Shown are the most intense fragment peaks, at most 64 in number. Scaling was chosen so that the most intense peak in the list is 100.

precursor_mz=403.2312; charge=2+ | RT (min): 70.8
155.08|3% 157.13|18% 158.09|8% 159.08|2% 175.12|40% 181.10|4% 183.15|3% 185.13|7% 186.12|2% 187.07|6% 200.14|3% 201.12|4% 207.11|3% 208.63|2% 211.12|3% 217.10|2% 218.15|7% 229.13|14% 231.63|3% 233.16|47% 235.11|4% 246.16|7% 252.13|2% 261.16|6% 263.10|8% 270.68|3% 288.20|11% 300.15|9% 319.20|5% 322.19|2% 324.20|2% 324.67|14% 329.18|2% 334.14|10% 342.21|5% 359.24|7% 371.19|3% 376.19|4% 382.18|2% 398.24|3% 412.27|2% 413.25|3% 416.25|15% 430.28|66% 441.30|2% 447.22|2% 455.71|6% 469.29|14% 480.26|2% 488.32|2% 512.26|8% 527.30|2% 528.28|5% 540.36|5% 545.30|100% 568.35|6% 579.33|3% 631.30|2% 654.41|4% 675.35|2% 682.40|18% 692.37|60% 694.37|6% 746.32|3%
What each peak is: 157.13 int(AL-CO), 158.09 y(1)-NH3+, 159.08 int(DA-CO), 175.12 y(1)+, 185.13 int(AL), 187.07 int(DA), 229.13 y(2)-NH3+, 233.16 a(2)+, 235.11 int(FD-CO), 246.16 y(2)+, 261.16 b(2)+, 263.10 int(FD), 300.15 int(DAL), 334.14 int(FDA), 342.21 y(3)-NH3+, 359.24 y(3)+, 371.19 int(DALA), 376.19 b(3)+, 412.27 y(4)-H2O+, 413.25 y(4)-NH3+, 430.28 y(4)+, 447.22 b(4)+, 527.30 y(5)-H2O+, 528.28 y(5)-NH3+, 545.30 y(5)+, 675.35 y(6)-NH3+, 692.37 y(6)+
Putative IDs: {"IFDALAR": "confident"}
Molecular formula: C37H60N10O10; Calculated monoisotopic mass: 804.4494 Da; Matched intensity: 71%; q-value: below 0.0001; Protein match: Coenzyme PQQ synthesis protein B (pqqB, Q5LTB1); Location: 120-126; Organism: Ruegeria pomeroyi

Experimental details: The study covers Alteromonas macleodii and Ruegeria pomeroyi DSS-3. Conditions of this sample: strain: DSS-3; material: cells; medium: acetate. Proteins were cut into peptides with trypsin. Instrument of acquisition: Orbitrap Fusion.